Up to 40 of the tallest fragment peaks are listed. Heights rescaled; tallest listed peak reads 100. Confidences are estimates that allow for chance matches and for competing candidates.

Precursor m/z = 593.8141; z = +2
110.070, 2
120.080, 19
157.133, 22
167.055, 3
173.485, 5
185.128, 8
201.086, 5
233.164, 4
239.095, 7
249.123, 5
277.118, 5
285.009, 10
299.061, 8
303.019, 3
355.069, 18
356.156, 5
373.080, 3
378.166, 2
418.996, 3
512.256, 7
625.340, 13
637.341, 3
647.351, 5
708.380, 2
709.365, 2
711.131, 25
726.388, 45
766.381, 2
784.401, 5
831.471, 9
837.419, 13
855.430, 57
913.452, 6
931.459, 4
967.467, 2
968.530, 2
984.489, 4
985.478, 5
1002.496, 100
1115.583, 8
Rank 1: ALFETIRHEA 99%
Backbone bonds with an ion: 8 of 9 | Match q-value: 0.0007 | Protein match: Tetratricopeptide repeat protein 28 (TTC28, Q96AY4) | Residues: 1145-1154 | Taxon: Homo sapiens | Observed mass: 1185.614 Da | Stretches of unproven order: E9-A10
Ions assigned: imm. H 110.070 | imm. F 120.080 | a2 157.133 | b2 185.128 | y2-H2O 201.086 | int. FE-CO 249.123 | int. FE 277.118 | y3 356.156 | int. FET 378.166 | y4 512.256 | y5 625.340 | y6-H2O 708.380 | y6-NH3 709.365 | y6 726.388 | b7 831.471 | y7-H2O 837.419 | y7 855.430 | b8 968.530 | y8-H2O 984.489 | y8-NH3 985.478 | y8 1002.496 | y9 1115.583

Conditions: Taxon: Homo sapiens. Conditions of this sample: run type: fraction series; strain: SK-N-MC expressing HLA-A*02:01; material: cells; health: Ewing sarcoma; treatment: untreated; extract: HLA class I peptides (bb7.2 immunoprecipitation); fraction: 9. No protease step here; the peptides were measured undigested. Spectra were acquired on Orbitrap Fusion.